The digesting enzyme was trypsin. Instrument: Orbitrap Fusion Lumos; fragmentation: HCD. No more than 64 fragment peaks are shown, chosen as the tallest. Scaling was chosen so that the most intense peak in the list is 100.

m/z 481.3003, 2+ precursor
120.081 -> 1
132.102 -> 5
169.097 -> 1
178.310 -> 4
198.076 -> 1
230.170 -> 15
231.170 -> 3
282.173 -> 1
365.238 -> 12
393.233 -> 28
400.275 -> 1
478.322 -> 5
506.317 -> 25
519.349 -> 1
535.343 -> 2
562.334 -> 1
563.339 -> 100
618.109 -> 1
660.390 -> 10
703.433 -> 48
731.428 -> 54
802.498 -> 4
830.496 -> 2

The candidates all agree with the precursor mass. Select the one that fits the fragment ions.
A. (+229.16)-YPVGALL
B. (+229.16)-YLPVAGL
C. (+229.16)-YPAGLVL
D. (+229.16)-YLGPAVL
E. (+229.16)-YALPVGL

D

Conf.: confident
Annotated peaks: b3 563.34, b5 731.43, a5 703.43, b1 393.23, b2 506.32, intact tag 230.17, a1 365.24, b4 660.39, y1 132.10, a2 478.32, a6 802.50, y2 231.17, b6 830.50, a3 535.34, int PA 169.10